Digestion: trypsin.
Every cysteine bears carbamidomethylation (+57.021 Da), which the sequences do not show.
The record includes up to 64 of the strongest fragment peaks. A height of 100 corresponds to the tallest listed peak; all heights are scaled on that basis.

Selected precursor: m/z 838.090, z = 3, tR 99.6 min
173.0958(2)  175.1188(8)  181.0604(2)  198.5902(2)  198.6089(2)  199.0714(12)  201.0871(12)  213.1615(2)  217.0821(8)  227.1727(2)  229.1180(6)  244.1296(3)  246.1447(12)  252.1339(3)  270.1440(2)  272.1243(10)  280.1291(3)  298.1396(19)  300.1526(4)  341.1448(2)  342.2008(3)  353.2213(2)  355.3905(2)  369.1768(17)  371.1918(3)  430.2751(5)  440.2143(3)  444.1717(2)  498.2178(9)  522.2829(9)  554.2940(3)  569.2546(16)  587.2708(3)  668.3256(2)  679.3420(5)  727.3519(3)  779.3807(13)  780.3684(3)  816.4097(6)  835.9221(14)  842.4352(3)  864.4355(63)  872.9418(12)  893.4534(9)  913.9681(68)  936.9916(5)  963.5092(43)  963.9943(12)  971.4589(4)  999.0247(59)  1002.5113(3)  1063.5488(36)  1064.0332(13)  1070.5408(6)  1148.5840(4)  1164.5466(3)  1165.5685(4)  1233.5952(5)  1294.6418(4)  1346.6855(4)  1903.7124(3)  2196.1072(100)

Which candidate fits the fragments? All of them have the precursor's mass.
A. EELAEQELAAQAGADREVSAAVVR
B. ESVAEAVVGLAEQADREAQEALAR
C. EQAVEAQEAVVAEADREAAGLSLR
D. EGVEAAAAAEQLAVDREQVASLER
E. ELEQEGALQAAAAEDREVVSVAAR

B fits best. In terms of matched b and y ions, the counts are 1 for A, 15 for B, 1 for C, 1 for D and 2 for E.

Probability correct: 99%
Fragment ions: y1 175.12 | b2-H2O 199.07 | internal-AE 201.09 | b2 217.08 | internal-AEA 272.12 | b3-H2O 298.14 | internal-VAE 300.15 | b4-H2O 369.18 | y7-NH3^2 371.19 | y4 430.28 | internal-EQAD 444.17 | b5-H2O 498.22 | y9^2 522.28 | b6-H2O 569.25 | b6 587.27 | b7-H2O 668.33 | y12^2 679.34 | y14^2 779.38 | y15^2 835.92 | b9 842.44 | y16^2 864.44 | y17^2 913.97 | y18^2 963.51 | y19^2 999.02 | y20^2 1063.55 | y22^2 1148.58